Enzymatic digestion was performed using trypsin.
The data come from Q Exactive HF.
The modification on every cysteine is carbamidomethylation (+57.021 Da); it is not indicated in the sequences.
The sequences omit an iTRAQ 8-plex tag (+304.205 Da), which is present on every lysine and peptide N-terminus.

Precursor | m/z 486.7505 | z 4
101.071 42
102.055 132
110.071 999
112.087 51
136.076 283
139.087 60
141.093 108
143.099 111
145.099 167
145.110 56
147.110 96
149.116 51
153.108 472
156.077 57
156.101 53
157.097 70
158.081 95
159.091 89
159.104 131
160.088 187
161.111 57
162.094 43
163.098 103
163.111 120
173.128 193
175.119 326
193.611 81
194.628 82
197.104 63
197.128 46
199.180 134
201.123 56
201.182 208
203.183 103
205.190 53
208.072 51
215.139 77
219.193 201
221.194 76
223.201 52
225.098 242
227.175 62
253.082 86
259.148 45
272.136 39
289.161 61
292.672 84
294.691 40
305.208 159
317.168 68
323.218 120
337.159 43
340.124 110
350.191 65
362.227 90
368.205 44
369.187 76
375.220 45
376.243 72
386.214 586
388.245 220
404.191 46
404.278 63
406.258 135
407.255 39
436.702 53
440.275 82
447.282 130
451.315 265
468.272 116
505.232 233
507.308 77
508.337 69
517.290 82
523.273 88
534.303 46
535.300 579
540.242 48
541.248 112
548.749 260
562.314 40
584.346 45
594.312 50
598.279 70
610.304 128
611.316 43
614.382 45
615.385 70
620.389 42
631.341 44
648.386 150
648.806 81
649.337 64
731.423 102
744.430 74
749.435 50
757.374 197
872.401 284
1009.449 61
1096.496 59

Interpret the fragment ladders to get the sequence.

From precursor m/z 486.7505 and charge 4+, the neutral mass comes to 1942.973 Da.

y ladder, read from the C-terminal end, beginning with water plus a proton (19.018):
y1 175.119: +156.101 = R
y2 289.161: +114.042 = N
y3 386.214: +97.053 = P
y4 523.273: +137.059 = H
y5 610.304: +87.031 = S
y6 757.374: +147.070 = F
y7 872.401: +115.027 = D
y8 1009.449: +137.048 = H
y9 1096.496: +87.047 = S
Whole peptide (MH+) minus the last y ion: 847.48 = a gap of unknown composition

b ladder, starting at 1.007 for a proton, read from the N-terminus:
b1 406.258: +405.251 = T with the terminal +304.21
b2 535.300: +129.042 = E
b3 648.386: +113.086 = L/I
b4 749.435: +101.049 = T

Between the cleavages of b 749.435 and y 1096.496, by the precursor mass: 99.06 = V

Assigned peptide TELTVSHDFSHPNR, theoretical mass 1942.980 Da. The steps do not tell L from I, so the letters chosen there are not shown by the ladders.

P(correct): 0.99
Marked peaks: imm(E) (102.055); imm(H) (110.071); imm(R-NH3) (112.087); int. TV-CO (173.128); y_1 (175.119); y_3++ (193.611); int. SH-CO (197.104); int. LT-H2O (197.128); int. TV (201.123); int. LT (215.139); int. SH (225.098); y_2-NH3 (272.136); y_2 (289.161); y_8+++ (337.159); int. SHD (340.124); y_3-H2O (368.205); y_3-NH3 (369.187); y_3 (386.214); b_1 (406.258); y_7++ (436.702); y_8++ (505.232); a_2 (507.308); b_2-H2O (517.290); y_4 (523.273); b_2 (535.300); y_9-NH3++ (540.242); y_9++ (548.749); b_8++ (594.312); y_10++ (598.279); y_5 (610.304); a_3 (620.389); b_3 (648.386); y_11++ (648.806); b_4-H2O (731.423); b_4 (749.435); y_6 (757.374); y_7 (872.401); y_8 (1009.449); y_9 (1096.496)